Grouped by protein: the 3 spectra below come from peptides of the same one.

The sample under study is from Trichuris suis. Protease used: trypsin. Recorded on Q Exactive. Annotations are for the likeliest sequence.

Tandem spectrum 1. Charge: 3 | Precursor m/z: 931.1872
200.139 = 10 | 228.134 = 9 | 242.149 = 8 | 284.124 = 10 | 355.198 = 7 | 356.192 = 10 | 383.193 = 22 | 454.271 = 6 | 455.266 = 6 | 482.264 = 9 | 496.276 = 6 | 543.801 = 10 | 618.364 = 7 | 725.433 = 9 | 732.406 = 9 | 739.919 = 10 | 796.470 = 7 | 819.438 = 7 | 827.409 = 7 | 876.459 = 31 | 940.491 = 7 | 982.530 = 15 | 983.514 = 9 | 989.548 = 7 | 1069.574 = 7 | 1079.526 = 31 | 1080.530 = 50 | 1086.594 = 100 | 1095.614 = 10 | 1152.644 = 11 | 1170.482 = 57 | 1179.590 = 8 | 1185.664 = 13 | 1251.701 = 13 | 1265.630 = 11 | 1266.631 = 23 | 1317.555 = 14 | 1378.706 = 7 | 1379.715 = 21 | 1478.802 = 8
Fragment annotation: 618.364 (y5) | 732.406 (y7 +GG) | 819.438 (y8 +S) | 876.459 (y9 +G) | 989.548 (y10 +I) | 1086.594 (y11 +P) | 543.801 (y11++) | 1185.664 (y12 +V) | 725.433 (b6) | 796.470 (b7 +A) | 982.530 (b9 +GE) | 1095.614 (b10 +L) | 1152.644 (b11 +G) | 1251.701 (b12 +V) | 739.919 (b14++ +NL) | 1069.574 (y11-NH3) | 200.139 (internal-NI-CO) | 228.134 (internal-NI) | 242.149 (internal-QL) | 355.198 (internal-PIGS) | 356.192 (internal-LQN)
Putative IDs:
- KQLQNIAGELGVNLQVPIGSGGPFNIK (near certain)
Probably co-isolated: VPDAVISVPAFFNQAER [z=2] - 383.193 (b4) | 482.264 (b5) | 1079.526 (y9) | 1265.630 (y11) | 1378.706 (y12)

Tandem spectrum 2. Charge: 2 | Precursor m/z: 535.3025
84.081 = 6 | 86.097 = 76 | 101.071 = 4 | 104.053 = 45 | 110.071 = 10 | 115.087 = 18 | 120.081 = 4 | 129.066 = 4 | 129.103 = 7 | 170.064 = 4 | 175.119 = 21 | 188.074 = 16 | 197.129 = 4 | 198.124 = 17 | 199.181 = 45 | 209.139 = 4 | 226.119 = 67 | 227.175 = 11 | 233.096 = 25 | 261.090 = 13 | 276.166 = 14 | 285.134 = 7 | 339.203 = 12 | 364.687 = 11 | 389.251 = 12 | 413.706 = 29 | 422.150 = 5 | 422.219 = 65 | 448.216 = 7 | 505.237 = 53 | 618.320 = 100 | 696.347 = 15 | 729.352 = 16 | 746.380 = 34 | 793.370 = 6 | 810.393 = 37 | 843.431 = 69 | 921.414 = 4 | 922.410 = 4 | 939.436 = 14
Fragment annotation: 175.119 (y1 +R) | 448.216 (y4 +GSE) | 505.237 (y5 +G) | 618.320 (y6 +L) | 746.380 (y7 +Q) | 843.431 (y8 +P) | 422.219 (y8++) | 227.175 (b2 +IL) | 729.352 (y7-NH3) | 364.687 (y7-H2O++) | 413.706 (y8-NH3++) | 199.181 (a2) | 198.124 (internal-PQ-CO) | 226.119 (internal-PQ) | 339.203 (internal-LPQ) | 86.097 (Imm-L/I) | 101.071 (Imm-Q)
Putative IDs:
- ILPQLGGSER (near certain)
Probably co-isolated: MENC(+57.02)FLTR [z=2] - 261.090 (b2) | 276.166 (y2) | 389.251 (y3) | 696.347 (y5) | 810.393 (y6) | 939.436 (y7)

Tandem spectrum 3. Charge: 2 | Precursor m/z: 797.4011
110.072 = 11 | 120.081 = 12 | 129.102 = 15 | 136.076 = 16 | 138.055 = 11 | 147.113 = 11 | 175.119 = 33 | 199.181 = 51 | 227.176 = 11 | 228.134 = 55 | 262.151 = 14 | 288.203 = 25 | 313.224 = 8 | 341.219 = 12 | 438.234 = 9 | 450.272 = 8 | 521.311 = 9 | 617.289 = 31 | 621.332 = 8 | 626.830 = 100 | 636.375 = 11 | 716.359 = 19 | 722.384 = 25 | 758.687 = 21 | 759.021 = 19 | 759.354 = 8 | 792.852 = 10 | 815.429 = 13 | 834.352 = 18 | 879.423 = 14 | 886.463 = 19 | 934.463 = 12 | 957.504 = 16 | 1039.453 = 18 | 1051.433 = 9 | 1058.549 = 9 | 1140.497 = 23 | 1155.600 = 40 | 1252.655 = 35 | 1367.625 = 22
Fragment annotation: 147.113 (y1 +K) | 450.272 (y4 +GFV) | 521.311 (y5 +A) | 879.423 (y8 +DEN) | 1039.453 (y9 +C(+57.02)) | 1140.497 (y10 +T) | 1367.625 (y13 +GGL) | 227.176 (b2 +LI) | 341.219 (b4 +GG) | 129.102 (y1-H2O) | 199.181 (a2) | 313.224 (a4) | 228.134 (internal-IGG) | 120.081 (Imm-F)
Putative IDs:
- LIGGLTC(+57.02)DENAGFVK (near certain)

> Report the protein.
Uncharacterized protein (M513_06715, A0A085NKC8).

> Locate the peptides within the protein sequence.
KQLQNIAGELGVNLQVPIGSGGPFNIK (75-101), LIGGLTCDENAGFVK (114-128), ILPQLGGSER (156-165).

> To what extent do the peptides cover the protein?
That is 52 of 360 residues, so 14%.